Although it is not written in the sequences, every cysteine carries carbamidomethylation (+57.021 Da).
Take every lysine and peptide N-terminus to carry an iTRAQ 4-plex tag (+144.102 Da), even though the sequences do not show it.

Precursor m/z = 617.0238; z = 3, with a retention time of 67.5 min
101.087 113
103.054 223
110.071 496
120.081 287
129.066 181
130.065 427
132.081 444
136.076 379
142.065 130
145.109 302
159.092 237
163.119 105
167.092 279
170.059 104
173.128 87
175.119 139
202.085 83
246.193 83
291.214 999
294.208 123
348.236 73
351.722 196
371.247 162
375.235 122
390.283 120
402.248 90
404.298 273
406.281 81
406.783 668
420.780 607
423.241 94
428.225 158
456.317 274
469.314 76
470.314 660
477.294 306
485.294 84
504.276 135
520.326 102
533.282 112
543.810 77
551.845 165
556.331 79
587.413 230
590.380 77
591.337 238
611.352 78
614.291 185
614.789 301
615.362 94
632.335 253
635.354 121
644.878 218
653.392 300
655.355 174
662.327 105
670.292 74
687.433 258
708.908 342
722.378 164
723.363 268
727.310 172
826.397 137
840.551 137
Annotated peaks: 110.07: imm. H; 145.11: whole tag; 159.09: imm. W; 291.21: y1; 404.30: y2; 428.23: b3; 590.38: y3; 611.35: precursor-NH3+++; 655.36: b5; 687.43: y4
Candidate: GPEVQLVAHSPWLK
Match probability: 0.90
Other candidates: none found
Modified residues: only the fixed ones | Formula: C81[13C]6H137N21[15N]2O21 | Monoisotopic mass: 1848.0501 Da | Mass error: -0.3 ppm | Share of listed intensity explained: 22% | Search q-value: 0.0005 | Measured neutral mass: 1848.050 Da | Order not shown by the fragments: G1-E3, V4-Q5, L6-S10

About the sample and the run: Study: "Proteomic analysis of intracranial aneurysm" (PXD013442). Material from Homo sapiens was analysed. Sample details: material: brain vessel tissue; groups in itraq mix: control and three intracranial aneurysm subgroups (pooled). The peptides come from proteins digested with trypsin. Recorded with HCD fragmentation (instrument: LTQ Orbitrap).